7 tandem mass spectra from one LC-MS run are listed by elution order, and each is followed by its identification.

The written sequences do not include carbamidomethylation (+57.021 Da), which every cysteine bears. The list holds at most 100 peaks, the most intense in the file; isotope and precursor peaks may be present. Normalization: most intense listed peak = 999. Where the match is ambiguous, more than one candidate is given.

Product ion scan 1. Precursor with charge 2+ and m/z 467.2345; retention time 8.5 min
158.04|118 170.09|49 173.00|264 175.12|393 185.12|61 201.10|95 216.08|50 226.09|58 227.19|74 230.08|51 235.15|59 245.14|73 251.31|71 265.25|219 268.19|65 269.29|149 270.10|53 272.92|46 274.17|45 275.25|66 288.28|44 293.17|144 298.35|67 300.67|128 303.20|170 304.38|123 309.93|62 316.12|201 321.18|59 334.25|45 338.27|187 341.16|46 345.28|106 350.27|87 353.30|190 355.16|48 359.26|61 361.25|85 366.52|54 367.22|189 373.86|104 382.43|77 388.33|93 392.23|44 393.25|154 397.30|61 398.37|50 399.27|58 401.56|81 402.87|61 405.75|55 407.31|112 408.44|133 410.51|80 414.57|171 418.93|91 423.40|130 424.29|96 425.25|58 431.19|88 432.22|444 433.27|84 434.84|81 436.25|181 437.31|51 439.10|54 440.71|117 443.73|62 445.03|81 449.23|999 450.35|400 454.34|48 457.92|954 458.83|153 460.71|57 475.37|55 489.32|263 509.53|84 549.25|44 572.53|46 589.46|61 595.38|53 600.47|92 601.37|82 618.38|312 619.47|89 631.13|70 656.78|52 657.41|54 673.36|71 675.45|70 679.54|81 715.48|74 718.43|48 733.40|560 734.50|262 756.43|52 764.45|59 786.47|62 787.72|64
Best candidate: SLDEGERK [firm]
PTMs: none | Explained intensity: 29% | Cleavages seen: 5 of 7 | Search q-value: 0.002 | Neutral mass: 932.454 Da | Order taken from the database: S1-L2, R7-K8
Fragment ions:
201.10 b2
303.20 y2
316.12 b3
367.22 y6^2
432.22 y3
433.27 y3 isotope
457.92 precursor-H2O^2
489.32 y4
618.38 y5
619.47 y5 isotope
733.40 y6
734.50 y6 isotope

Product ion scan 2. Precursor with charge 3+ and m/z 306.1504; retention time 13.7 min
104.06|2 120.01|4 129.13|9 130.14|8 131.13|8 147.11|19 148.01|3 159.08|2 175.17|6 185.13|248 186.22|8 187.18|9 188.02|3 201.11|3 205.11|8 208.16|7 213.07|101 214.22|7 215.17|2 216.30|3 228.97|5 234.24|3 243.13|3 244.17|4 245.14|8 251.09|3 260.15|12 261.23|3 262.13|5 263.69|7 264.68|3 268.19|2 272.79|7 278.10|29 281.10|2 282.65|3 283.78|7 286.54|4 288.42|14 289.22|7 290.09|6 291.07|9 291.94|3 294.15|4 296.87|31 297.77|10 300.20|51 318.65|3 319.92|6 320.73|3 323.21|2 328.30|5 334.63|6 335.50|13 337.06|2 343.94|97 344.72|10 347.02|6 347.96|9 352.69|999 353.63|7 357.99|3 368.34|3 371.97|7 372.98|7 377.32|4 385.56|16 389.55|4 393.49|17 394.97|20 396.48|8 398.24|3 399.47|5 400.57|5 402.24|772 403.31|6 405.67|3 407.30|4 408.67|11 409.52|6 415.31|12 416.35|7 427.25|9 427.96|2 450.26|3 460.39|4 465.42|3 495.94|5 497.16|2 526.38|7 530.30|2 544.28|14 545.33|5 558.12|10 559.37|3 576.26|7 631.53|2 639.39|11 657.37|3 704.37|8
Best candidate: LVCEHMK [firm]
PTMs: only the fixed ones | Explained intensity: 79% | Cleavages seen: 3 of 6 | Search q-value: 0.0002 | Neutral mass: 915.429 Da | Order taken from the database: C3-H5, M6-K7
Fragment ions:
185.13 a2
213.07 b2
278.10 y2
300.20 precursor-H2O^3
343.94 y5-H2O^2
352.69 y5^2
402.24 y6^2

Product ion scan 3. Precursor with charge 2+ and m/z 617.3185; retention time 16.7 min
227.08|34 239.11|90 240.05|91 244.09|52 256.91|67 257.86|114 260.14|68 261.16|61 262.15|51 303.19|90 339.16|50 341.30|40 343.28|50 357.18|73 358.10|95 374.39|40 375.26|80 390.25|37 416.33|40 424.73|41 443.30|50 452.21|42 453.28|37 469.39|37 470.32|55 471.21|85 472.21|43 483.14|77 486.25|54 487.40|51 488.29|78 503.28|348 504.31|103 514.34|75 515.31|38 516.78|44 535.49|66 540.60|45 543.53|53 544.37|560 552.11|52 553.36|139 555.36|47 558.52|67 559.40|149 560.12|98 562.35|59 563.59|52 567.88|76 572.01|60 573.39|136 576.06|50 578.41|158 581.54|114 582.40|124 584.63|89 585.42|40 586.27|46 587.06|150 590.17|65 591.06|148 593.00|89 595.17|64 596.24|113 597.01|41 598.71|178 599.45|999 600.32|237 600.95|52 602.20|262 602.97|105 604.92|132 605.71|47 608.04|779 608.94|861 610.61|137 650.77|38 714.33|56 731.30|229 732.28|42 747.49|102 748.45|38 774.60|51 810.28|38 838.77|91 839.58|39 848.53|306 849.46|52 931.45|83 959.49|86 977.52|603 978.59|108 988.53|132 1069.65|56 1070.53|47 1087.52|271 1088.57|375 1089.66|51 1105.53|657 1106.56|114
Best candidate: KQETEDSIGVK [firm]
PTMs: none | Explained intensity: 41% | Cleavages seen: 9 of 10 | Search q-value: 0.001 | Neutral mass: 1232.622 Da | Order taken from the database: E5-D6
Fragment ions:
239.11 b2-H2O
240.05 b2-NH3
303.19 y3
416.33 y4
424.73 y8^2
470.32 b4-NH3
486.25 y5-NH3
503.28 y5
504.31 y5 isotope
544.37 b10^2 or y10-H2O^2
553.36 y10^2
608.04 precursor-H2O^2
714.33 b6-NH3
731.30 b6
732.28 b6 isotope
747.49 y7
748.45 y7 isotope
848.53 y8
849.46 y8 isotope
931.45 b8
959.49 y9-H2O
977.52 y9
978.59 y9 isotope
988.53 b9
1087.52 b10
1105.53 y10
1106.56 y10 isotope

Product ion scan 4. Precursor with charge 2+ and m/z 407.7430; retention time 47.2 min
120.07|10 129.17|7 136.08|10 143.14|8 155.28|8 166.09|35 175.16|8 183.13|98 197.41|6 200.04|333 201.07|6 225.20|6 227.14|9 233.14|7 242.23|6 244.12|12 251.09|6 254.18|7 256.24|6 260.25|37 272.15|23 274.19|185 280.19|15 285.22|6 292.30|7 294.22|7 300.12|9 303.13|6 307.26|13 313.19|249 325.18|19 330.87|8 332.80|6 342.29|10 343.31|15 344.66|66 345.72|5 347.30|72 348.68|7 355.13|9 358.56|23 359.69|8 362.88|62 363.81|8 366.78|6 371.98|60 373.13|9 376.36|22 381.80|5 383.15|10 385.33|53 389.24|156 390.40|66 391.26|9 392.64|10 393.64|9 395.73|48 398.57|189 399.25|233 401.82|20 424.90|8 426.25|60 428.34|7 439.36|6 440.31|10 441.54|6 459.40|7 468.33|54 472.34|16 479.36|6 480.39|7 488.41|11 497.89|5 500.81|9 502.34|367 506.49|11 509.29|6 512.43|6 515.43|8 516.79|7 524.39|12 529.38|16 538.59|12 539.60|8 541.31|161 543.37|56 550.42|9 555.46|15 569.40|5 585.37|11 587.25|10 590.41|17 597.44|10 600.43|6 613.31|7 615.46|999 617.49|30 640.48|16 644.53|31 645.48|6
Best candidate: AQLIDVR [firm]
PTMs: none | Explained intensity: 63% | Cleavages seen: 4 of 6 | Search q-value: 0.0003 | Neutral mass: 813.471 Da | Order taken from the database: A1-Q2, V6-R7
Fragment ions:
183.13 b2-NH3
200.04 b2
274.19 y2
313.19 b3
389.24 y3
398.57 precursor-H2O^2
426.25 b4
502.34 y4
541.31 b5
615.46 y5

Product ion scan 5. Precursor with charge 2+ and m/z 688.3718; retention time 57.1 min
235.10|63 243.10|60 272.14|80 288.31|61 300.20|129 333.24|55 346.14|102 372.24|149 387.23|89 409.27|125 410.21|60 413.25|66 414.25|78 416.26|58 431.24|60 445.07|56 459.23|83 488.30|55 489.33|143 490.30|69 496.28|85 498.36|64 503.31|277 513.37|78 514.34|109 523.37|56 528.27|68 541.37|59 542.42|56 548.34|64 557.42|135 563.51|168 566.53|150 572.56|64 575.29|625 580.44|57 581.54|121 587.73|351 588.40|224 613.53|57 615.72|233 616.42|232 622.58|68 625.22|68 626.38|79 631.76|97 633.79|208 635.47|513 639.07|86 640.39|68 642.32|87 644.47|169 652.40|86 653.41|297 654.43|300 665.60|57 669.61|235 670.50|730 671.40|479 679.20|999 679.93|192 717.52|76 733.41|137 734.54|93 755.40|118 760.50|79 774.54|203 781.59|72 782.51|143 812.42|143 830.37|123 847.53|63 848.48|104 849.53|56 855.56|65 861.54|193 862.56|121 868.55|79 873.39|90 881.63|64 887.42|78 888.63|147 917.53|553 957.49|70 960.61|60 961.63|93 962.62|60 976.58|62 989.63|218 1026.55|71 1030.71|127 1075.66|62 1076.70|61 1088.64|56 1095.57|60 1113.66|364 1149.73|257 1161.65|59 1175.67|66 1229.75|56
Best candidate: IICTNGTISQLR [firm]
PTMs: only the fixed ones | Explained intensity: 26% | Cleavages seen: 9 of 11 | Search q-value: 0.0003 | Neutral mass: 1374.729 Da | Order taken from the database: L11-R12
Fragment ions:
288.31 y2
387.23 b3
416.26 y3
488.30 b4
503.31 y4
575.29 y10^2
616.42 y5
642.32 b6-NH3
679.20 precursor-H2O^2
717.52 y6
760.50 b7
774.54 y7
855.56 b8-H2O
873.39 b8
888.63 y8
960.61 b9
989.63 y9
1088.64 b10
1149.73 y10

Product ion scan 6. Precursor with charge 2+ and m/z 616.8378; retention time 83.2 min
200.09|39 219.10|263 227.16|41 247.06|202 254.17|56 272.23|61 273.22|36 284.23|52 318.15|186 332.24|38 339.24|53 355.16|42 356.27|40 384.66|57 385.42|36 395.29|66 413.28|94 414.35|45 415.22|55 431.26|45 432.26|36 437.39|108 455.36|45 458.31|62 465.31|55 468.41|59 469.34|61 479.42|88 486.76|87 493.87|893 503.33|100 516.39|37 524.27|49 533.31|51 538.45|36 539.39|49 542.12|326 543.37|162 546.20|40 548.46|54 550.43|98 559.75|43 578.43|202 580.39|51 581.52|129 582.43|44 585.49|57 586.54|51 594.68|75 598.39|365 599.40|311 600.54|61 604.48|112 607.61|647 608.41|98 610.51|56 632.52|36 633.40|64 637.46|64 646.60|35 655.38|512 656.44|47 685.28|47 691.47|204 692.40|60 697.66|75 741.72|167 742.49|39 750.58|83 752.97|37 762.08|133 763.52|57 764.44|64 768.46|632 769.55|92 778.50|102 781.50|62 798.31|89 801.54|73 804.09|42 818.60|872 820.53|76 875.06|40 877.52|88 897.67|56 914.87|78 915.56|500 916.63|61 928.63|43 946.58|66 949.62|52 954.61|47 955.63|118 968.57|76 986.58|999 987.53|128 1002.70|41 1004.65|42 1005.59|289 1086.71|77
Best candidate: FVAFLIEEHK [firm]
PTMs: none | Explained intensity: 54% | Cleavages seen: 9 of 9 | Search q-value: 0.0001 | Neutral mass: 1231.661 Da | Order taken from the database: none
Fragment ions:
219.10 a2
247.06 b2
284.23 y2
318.15 b3
395.29 y3-H2O
413.28 y3
437.39 a4
465.31 b4
493.87 y8^2
524.27 y4-H2O
542.12 y4
543.37 y9^2
578.43 b5
607.61 precursor-H2O^2
637.46 y5-H2O
655.38 y5
656.44 y5 isotope
691.47 b6
692.40 b6 isotope
768.46 y6
769.55 y6 isotope
820.53 b7
915.56 y7
916.63 y7 isotope
949.62 b8
968.57 y8-H2O
986.58 y8
987.53 y8 isotope
1086.71 b9

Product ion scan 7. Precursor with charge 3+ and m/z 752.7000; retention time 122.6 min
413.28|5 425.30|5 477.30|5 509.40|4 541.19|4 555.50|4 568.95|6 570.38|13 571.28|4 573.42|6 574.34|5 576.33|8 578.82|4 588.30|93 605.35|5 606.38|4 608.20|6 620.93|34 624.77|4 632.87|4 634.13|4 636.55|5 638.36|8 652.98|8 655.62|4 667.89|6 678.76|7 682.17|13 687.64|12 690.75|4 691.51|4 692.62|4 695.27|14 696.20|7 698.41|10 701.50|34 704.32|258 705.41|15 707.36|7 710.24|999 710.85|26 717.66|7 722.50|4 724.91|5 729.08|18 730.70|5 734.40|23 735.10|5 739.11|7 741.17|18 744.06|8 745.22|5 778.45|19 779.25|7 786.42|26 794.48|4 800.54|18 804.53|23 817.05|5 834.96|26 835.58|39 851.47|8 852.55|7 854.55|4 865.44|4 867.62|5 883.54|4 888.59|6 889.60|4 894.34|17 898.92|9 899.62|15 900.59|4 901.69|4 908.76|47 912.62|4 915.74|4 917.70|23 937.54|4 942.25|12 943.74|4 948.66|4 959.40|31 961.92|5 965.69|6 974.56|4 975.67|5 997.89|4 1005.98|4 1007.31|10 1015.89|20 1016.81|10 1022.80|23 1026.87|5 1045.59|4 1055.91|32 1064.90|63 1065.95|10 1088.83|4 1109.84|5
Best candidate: GAPNTFIVTDMPFMSYHLSK [firm]
PTMs: none | Explained intensity: 68% | Cleavages seen: 7 of 19 | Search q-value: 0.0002 | Neutral mass: 2255.078 Da | Order taken from the database: G1-A2, P3-N4, V8-D10, M11-M14, S15-K20
Fragment ions:
588.30 b6
620.93 y10^2
701.50 b7
704.32 y18-H2O^3
710.24 y18^3
734.40 y6
834.96 y14^2
908.76 y15^2
959.40 y16^2
1064.90 y18^2

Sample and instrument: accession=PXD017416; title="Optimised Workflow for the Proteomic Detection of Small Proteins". The sample originates from Bacillus subtilis subsp. subtilis str. 168. Conditions of this sample: strain: 168 trp+; material: cells; extract: trypsin digest; method: LTQ Orbitrap Elite, CID. Digested with trypsin. The method of fragmentation was CID. Fragments were measured at unit resolution, so match them within 0.5 m/z.